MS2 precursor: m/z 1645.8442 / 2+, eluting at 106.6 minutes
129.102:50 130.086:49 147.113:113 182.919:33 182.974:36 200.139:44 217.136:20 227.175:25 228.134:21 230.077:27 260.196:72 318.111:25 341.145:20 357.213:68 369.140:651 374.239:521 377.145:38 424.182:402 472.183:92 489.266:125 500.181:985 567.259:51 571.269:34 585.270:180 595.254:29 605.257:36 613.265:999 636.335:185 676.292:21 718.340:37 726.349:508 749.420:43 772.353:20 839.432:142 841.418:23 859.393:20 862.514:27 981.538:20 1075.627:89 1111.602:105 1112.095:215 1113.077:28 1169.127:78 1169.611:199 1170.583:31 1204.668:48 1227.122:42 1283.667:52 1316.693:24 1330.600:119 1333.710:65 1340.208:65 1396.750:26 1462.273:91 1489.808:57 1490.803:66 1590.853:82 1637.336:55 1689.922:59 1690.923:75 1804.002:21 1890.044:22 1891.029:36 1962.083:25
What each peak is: 147.11 [y1 +K] | 260.20 [y2 +L] | 374.24 [y3 +N] | 489.27 [y4 +D] | 636.34 [y5 +F] | 749.42 [y6 +I] | 1075.63 [y9 +GRL] | 1204.67 [y10 +E] | 1333.71 [y11 +E] | 1489.81 [y13 +GV] | 1590.85 [y14 +T] | 1689.92 [y15 +V] | 1890.04 [y17 +SI] | 1111.60 [y20^2 +NFA] | 369.14 [b4] | 500.18 [b5 +M] | 613.27 [b6 +I] | 726.35 [b7 +L] | 839.43 [b8 +L] | 1330.60 [b12] | 129.10 [y1-H2O] | 130.09 [y1-NH3] | 357.21 [y3-NH3] | 1316.69 [y11-NH3] | 595.25 [b6-H2O] | 341.15 [a4] | 472.18 [a5] | 585.27 [a6] | 1637.34 [prec-NH3^2] | 200.14 [int(NL-CO)] | 227.18 [int(IL)] | 228.13 [int(NL)] | 230.08 [int(DN)] | 318.11 [int(ADM)] | 377.15 [int(DNF)] | 1112.10 [y20^2 13C] | 1490.80 [y13 13C] | 1690.92 [y15 13C]
Ranking:
- (pyro)-QAADMILLDDNFASIVTGVEEGRLIFDNLK, 99%
Modified residues: cyclisation to pyroglutamate on the N-terminus | Formula: C146H232N36O48S | Calculated monoisotopic mass: 3289.6540 Da | Bond coverage: 20 of 29 | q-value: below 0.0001

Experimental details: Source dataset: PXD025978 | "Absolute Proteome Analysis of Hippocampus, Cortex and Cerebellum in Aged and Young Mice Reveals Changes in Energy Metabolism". Organism: Mus musculus. Proteolysis was carried out with trypsin. Spectra were recorded on Q Exactive HF using HCD fragmentation.